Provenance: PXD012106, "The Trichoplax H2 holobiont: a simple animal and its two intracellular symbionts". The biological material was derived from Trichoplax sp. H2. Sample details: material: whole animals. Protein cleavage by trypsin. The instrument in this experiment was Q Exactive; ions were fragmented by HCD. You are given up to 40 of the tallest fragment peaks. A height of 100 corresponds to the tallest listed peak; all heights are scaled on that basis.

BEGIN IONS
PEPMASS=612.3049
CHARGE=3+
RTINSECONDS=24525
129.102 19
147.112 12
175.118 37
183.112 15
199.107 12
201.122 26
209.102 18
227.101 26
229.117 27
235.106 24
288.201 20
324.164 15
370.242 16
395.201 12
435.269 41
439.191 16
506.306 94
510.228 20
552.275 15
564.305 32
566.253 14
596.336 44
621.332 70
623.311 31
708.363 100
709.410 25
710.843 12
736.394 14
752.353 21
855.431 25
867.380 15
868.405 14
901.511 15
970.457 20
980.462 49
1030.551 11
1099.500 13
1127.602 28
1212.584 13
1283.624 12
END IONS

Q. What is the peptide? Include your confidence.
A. IDSVHALEDFSDAFLR (confident)

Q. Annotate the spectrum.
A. y1 175.118, y2 288.201, y3 435.269, y4 506.306, y5 621.332, y6 708.363, y7 855.431, y8 970.457, y9 1099.500, y10 1212.584, y11 1283.624, y12 2+ 710.843, b2 229.117, b5 552.275, b6 623.311, b7 736.394, b9 980.462, a2 201.122, internal-HA 209.102, internal-FS 235.106, internal-SVH 324.164, internal-SVHA 395.201, internal-DSVH 439.191
Another precursor seems to contribute: KGLAPEIPEDLYHLIK, 3+, precursor 612.68. Ions: y1 147.112, b4 370.242, b6 596.336, y7 901.511, y8 1030.551, y9 1127.602